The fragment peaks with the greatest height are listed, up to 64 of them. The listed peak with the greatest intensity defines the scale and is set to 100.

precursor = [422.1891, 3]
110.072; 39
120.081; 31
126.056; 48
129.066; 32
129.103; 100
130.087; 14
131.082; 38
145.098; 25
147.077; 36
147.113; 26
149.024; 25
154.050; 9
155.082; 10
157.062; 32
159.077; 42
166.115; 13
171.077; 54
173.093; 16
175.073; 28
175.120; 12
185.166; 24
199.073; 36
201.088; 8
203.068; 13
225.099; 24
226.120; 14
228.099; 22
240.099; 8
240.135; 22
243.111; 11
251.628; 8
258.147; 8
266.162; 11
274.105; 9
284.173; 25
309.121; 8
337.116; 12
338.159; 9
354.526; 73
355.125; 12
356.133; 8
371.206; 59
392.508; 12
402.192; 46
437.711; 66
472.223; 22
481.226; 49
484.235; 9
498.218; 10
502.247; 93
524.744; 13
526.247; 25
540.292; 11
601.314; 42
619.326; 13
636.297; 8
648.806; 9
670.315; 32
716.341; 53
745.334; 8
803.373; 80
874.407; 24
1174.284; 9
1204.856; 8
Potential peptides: {"ESSSASDVMSHK": 0.99}
Mods: none | Chemical formula: C49H81N15O22S | Precursor mass error: +4.2 ppm | Backbone bonds with an ion: 10 of 11 | Protein match: Rab11 family-interacting protein 1 (RAB11FIP1, Q6WKZ4) | Position in protein: 265-276 | Taxon: Homo sapiens | Precursor neutral mass: 1263.545 Da | Residues the ladder does not order: E1-S2
Explained peaks:
110.072 → imm. H
129.103 → y(1)-H2O
130.087 → y(1)-NH3
131.082 → internal SA-CO
147.077 → internal SS-CO
147.113 → y(1)
157.062 → internal SS-H2O
159.077 → internal SA
175.073 → internal SS
199.073 → b(2)-H2O
203.068 → internal SD
225.099 → internal SH
243.111 → y(4)-NH3²⁺
251.628 → y(4)²⁺
266.162 → y(2)-H2O
274.105 → internal ASD
284.173 → y(2)
371.206 → y(3)
402.192 → y(7)²⁺
437.711 → y(8)²⁺
472.223 → y(9)-H2O²⁺
481.226 → y(9)²⁺
484.235 → y(4)-H2O
502.247 → y(4)
524.744 → y(10)²⁺
601.314 → y(5)
716.341 → y(6)
803.373 → y(7)
874.407 → y(8)

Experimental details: Biological source: Homo sapiens. Peptide fragmentation: HCD.